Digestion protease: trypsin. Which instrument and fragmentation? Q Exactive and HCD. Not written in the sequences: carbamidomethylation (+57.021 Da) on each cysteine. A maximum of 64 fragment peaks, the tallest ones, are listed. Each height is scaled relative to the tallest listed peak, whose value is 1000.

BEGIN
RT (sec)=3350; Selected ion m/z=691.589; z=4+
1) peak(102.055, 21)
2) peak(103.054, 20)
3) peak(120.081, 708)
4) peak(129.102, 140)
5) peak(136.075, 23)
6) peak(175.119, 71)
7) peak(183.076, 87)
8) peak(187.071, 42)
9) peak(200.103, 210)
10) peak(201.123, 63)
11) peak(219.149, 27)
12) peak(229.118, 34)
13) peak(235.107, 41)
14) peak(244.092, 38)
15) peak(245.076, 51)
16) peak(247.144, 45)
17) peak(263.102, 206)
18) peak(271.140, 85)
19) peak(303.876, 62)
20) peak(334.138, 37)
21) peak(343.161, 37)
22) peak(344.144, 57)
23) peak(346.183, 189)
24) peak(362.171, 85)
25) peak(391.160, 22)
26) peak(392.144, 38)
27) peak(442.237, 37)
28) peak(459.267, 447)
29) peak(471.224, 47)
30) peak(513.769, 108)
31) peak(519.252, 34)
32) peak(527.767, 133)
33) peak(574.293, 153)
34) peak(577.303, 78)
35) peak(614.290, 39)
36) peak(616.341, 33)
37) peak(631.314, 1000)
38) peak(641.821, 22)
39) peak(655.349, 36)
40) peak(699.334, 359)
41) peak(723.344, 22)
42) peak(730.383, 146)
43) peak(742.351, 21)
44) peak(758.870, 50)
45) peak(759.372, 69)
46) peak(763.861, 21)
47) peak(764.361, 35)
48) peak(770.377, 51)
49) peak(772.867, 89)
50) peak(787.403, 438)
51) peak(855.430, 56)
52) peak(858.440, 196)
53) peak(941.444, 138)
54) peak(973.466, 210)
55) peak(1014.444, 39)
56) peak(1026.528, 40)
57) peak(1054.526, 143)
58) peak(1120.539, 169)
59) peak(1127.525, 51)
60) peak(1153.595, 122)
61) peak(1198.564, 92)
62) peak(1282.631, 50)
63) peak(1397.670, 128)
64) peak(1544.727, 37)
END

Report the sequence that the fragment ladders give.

Taking the precursor at m/z 691.589 with its charge of 4+, we get a neutral mass of 2762.327 Da.

Start at 19.018 (water plus a proton) and follow the y series from the C-terminus:
y1 175.119: +156.101 = R
y3 346.183: +171.064 = a gap consistent with G + N
y4 459.267: +113.084 = L/I
y5 574.293: +115.026 = D
y6 631.314: +57.021 = G
y7 730.383: +99.069 = V
y8 787.403: +57.020 = G
y9 858.440: +71.037 = A
y10 973.466: +115.026 = D
y11 1120.539: +147.073 = F
What remains between the final y ion and the whole peptide (MH+)? 1642.80 = a gap of unknown composition

b series | from N-terminus | start H+ (1.007):
b2 200.103: +199.096 = a gap consistent with A + Q
b3 271.140: +71.037 = A
b? 655.349: +384.209 = a gap of unknown composition
b? 770.377: +115.028 = D
b? 941.444: +171.067 = a gap consistent with G + N
b? 1054.526: +113.082 = L/I
b? 1153.595: +99.069 = V
b? 1282.631: +129.036 = E
b? 1397.670: +115.039 = D
b? 1544.727: +147.057 = F

Across the two ladders, b 1544.727 to the complement of y 1120.539: 99.08 = V

Result: [199.096 Da]A[384.209 Da]D[171.067 Da]LVEDFVFDAGVGDL[171.064 Da]R, incomplete where a mass is shown. Mass does not tell L from I, so L stands for either.

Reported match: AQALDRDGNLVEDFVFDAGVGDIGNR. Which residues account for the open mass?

- AQ: calculated 199.096, observed 199.096
- LDR: calculated 384.212, observed 384.209
- GN: calculated 171.064, observed 171.067
- GN: calculated 171.064, observed 171.064
The peptide's calculated mass is 2762.326 Da.

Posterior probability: 99%
Peak labels: y1 +R 175.12, y3 +GN 346.18, y4 +I 459.27, y5 +D 574.29, y6 +G 631.31, y7 +V 730.38, y8 +G 787.40, y9 +A 858.44, y10 +D 973.47, y11 +F 1120.54, b2 +AQ 200.10, b3 +A 271.14, b6 +LDR 655.35, b7 +D 770.38, b9 +GN 941.44, b9++ 471.22, b10 +L 1054.53, b10++ 527.77, b11 +V 1153.60, b11++ 577.30, b12 +E 1282.63, b12++ 641.82, b13 +D 1397.67, b13++ 699.33, b14 +F 1544.73, b14++ 772.87, y4-NH3 442.24, y6-NH3 614.29, b2-NH3 183.08, b10-NH3++ 519.25, b14-H2O++ 763.86, b14-NH3++ 764.36, a10 1026.53, int(DA) 187.07, int(LD-CO) 201.12, int(FV-CO) 219.15, int(LD) 229.12, int(DF-CO) 235.11, int(DAG) 244.09, int(ED) 245.08, int(FV) 247.14, int(DF) 263.10, int(FDA) 334.14, int(DAGV) 343.16, int(VED) 344.14, int(DFV) 362.17, int(FDAG) 391.16, int(EDF) 392.14, imm. E 102.06, imm. F 120.08